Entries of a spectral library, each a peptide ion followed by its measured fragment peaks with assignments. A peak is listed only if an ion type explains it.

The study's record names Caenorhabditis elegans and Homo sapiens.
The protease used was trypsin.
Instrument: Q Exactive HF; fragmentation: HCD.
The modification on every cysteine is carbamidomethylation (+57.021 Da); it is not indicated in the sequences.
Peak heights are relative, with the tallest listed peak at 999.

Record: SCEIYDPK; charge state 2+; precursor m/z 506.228
    m/z 70.066, intensità 403 <immonium P>
    m/z 84.045, intensità 263 <immonium E-H2O>
    m/z 84.081, intensità 556 <immonium K-NH3>
    m/z 86.097, intensità 854 <immonium L/I>
    m/z 102.055, intensità 179 <immonium E>
    m/z 129.102, intensità 999 <y1-H2O>
    m/z 130.087, intensità 276 <y1-NH3>
    m/z 136.076, intensità 462 <immonium Y>
    m/z 147.113, intensità 702 <y1>
    m/z 226.154, intensità 165 <y2-H2O>
    m/z 244.165, intensità 946 <y2>
    m/z 248.069, intensità 167 <b2>
    m/z 377.111, intensità 106 <b3>
Confidence: high

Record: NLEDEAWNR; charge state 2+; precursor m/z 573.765
    m/z 84.045, intensità 49 <immonium E-H2O>
    m/z 86.097, intensità 528 <immonium L/I>
    m/z 87.056, intensità 64 <a1>
    m/z 88.040, intensità 169 <immonium D>
    m/z 102.055, intensità 133 <immonium E>
    m/z 158.093, intensità 34 <y1-NH3>
    m/z 159.092, intensità 72 <immonium W>
    m/z 175.119, intensità 174 <y1>
    m/z 200.140, intensità 999 <a2>
    m/z 201.088, intensità 34 <internal EA>
    m/z 211.108, intensità 80 <b2-NH3>
    m/z 215.139, intensità 91 <internal LE-CO>
    m/z 228.134, intensità 238 <b2>
    m/z 243.134, intensità 38 <internal LE>
    m/z 272.135, intensità 70 <y2-NH3>
    m/z 289.161, intensità 78 <y2>
    m/z 340.151, intensità 32 <b3-NH3>
    m/z 357.177, intensità 53 <b3>
    m/z 458.218, intensità 29 <y3-NH3>
    m/z 475.243, intensità 111 <y3>
    m/z 546.278, intensità 185 <y4>
    m/z 657.310, intensità 35 <y5-H2O>
    m/z 675.321, intensità 220 <y5>
    m/z 790.349, intensità 339 <y6>
    m/z 901.381, intensità 107 <y7-H2O>
    m/z 902.372, intensità 36 <y7-NH3>
    m/z 919.392, intensità 471 <y7>
Confidence: very high